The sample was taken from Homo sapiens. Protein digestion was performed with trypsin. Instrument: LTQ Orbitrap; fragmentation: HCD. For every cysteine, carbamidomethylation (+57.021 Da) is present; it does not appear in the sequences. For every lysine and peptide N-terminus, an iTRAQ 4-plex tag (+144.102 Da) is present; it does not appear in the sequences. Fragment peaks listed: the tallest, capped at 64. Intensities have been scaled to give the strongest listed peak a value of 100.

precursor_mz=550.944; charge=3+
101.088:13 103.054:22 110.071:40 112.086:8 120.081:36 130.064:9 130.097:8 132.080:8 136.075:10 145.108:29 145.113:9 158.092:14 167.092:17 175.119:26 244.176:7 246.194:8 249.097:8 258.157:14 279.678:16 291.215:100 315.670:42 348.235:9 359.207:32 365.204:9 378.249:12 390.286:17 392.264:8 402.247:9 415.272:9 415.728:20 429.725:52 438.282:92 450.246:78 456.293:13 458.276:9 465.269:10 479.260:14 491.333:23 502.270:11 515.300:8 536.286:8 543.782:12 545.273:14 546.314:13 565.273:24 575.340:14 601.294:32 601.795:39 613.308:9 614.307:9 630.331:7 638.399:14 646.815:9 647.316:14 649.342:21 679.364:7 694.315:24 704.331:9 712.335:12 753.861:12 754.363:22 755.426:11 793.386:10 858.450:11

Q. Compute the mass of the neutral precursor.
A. 1649.810 Da, which is the difference m/z − 1.00728 multiplied by 3.

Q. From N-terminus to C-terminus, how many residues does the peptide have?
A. It contains 12 residues.

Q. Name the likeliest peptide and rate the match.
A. VDRDVEVEDFQR (prob. 0.99)

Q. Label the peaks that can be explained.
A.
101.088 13 ?
103.054 22 ?
110.071 40 ?
112.086 8 immonium R-NH3
120.081 36 immonium F
130.064 9 ?
130.097 8 ?
132.080 8 ?
136.075 10 ?
145.108 29 tag ion
145.113 9 ?
158.092 14 y1-NH3
167.092 17 ?
175.119 26 y1
244.176 7 b1
246.194 8 ?
249.097 8 ?
258.157 14 b3^2
279.678 16 ?
291.215 100 ?
315.670 42 b4^2
348.235 9 ?
359.207 32 b2
365.204 9 b5^2
378.249 12 ?
390.286 17 ?
392.264 8 ?
402.247 9 ?
415.272 9 ?
415.728 20 ?
429.725 52 b6^2
438.282 92 ?
450.246 78 y3
456.293 13 ?
458.276 9 ?
465.269 10 ?
479.260 14 b7^2
491.333 23 ?
502.270 11 ?
515.300 8 ?
536.286 8 ?
543.782 12 b8^2
545.273 14 precursor-NH3^3
546.314 13 ?
565.273 24 y4
575.340 14 ?
601.294 32 b9^2
601.795 39 b9^2 M+1
613.308 9 b4-NH3
614.307 9 ?
630.331 7 b4
638.399 14 ?
646.815 9 y10^2
647.316 14 ?
649.342 21 ?
679.364 7 ?
694.315 24 y5
704.331 9 y11^2
712.335 12 ?
753.861 12 ?
754.363 22 ?
755.426 11 ?
793.386 10 y6
858.450 11 b6